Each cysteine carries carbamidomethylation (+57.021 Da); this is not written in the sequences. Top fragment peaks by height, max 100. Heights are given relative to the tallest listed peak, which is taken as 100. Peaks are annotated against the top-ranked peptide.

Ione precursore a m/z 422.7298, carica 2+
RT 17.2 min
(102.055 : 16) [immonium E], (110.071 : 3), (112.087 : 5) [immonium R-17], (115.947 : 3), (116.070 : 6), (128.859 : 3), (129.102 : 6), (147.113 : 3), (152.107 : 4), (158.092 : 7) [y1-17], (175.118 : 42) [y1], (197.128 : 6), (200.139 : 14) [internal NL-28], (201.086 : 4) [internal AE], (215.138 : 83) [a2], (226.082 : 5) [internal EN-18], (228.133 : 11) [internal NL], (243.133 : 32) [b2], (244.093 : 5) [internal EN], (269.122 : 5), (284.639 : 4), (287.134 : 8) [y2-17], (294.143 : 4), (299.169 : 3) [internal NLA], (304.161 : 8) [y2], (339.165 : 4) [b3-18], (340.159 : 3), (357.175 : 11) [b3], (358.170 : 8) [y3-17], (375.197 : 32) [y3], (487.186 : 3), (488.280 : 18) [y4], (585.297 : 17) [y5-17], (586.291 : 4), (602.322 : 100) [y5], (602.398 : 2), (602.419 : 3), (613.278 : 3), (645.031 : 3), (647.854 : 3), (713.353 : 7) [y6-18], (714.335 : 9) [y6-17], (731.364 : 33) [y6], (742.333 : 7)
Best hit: LENLAER
Estimated confidence: very likely
Could also be: IENLAER, long shot
Elemental formula: C35H61N11O13
Theoretical neutral mass: 843.4450 Da
Explained intensity: 86%
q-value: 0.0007
Observed mass: 843.445 Da

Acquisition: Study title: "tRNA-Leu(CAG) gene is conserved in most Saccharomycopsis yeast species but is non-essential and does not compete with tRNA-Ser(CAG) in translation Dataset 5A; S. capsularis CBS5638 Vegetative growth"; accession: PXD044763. Derived from Saccharomycopsis capsularis. The peptides come from proteins digested with trypsin. Tandem mass spectra were obtained on Q Exactive by means of HCD fragmentation.